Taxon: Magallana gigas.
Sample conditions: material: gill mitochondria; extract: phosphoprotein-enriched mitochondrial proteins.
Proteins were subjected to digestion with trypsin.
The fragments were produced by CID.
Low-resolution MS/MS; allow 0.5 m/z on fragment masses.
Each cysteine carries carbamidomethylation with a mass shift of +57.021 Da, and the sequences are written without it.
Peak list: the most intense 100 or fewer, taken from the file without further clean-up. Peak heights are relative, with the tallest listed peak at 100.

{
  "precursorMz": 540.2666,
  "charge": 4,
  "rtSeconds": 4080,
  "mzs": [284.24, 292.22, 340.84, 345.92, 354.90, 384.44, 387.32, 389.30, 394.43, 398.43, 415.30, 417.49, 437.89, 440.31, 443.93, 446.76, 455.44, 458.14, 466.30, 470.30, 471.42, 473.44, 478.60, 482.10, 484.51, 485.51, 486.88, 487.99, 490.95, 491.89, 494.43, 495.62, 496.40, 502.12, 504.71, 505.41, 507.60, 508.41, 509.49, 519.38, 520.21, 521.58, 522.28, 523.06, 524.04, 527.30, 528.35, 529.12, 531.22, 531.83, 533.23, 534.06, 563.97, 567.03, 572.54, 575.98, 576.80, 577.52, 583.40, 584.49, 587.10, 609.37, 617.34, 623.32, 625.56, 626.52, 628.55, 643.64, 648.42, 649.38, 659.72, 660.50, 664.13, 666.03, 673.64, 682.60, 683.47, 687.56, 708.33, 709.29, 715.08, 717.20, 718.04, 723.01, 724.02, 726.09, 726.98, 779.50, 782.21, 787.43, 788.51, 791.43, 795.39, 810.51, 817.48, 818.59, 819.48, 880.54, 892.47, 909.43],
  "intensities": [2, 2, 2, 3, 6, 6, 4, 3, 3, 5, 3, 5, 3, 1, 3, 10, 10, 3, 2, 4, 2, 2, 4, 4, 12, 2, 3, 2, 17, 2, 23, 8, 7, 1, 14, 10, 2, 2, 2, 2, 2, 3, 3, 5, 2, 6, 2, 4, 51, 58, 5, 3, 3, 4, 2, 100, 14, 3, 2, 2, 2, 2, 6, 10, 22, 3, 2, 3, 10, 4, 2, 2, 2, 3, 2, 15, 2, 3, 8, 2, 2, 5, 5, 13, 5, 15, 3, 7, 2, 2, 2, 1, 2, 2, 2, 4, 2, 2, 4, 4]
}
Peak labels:
- b8 2+ or y12 3+, 455.44
- y4, 470.30
- y13 3+, 484.51
- y9 2+, 494.43
- b9 2+, 504.71
- b4, 522.28
- y10 2+, 575.98
- y17 3+, 623.32
- y11 2+, 625.56
- y12 2+, 682.60
- b6, 708.33
- b6 isotope, 709.29
- y13 2+, 726.09
- y7, 787.43
- b8, 909.43
Peptide candidates:
#1 YKTEGESNVYTVGFIGEHK | high, 99%
Mods: none
Cleavages seen: 9 of 18
Residues whose order the peaks leave open: Y1-K2, T3-E4, G5-E6, T11-V12, G13-I15, G16-K19